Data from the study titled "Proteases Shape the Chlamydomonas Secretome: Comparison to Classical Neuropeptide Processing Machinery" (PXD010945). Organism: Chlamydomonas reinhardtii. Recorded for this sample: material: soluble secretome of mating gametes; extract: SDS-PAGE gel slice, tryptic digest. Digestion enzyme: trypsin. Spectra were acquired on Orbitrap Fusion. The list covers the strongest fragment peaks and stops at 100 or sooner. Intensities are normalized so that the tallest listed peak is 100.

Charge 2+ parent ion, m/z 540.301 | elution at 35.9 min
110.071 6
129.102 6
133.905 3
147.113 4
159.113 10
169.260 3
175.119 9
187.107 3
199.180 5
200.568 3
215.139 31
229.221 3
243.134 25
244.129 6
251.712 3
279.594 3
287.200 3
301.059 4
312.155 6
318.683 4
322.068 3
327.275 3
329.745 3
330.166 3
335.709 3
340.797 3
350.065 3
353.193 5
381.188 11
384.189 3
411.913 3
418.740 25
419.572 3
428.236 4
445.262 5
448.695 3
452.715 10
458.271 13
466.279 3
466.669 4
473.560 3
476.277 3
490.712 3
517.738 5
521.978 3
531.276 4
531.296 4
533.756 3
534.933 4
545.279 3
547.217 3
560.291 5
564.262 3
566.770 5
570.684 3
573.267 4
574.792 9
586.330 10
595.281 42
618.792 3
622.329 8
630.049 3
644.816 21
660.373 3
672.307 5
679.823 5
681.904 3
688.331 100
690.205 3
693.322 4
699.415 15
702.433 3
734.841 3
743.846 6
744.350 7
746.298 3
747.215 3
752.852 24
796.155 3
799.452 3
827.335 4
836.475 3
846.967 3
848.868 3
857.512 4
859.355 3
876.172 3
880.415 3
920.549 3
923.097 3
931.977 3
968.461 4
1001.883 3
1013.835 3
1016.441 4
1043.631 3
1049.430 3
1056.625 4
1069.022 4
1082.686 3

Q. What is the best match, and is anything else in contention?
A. SGVHIQPVSR (confidence 0.99)

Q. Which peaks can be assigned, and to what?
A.
418.740 y7^2
699.415 y6
458.271 y4
381.188 b4
586.330 y5
175.119 y1
622.329 b6
244.129 b3
110.071 imm. H
353.193 a4
531.296 p-18^2
836.475 y7

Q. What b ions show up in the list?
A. b3, b4 and b6.

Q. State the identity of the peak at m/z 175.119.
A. The annotation at m/z 175.119 is y1, which stands for the last residue (R), charge 1+.

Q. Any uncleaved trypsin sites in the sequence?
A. No missed sites.

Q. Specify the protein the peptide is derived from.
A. Uncharacterized protein (CHLRE_17g699600v5, A8IQL7), residues 229 to 238.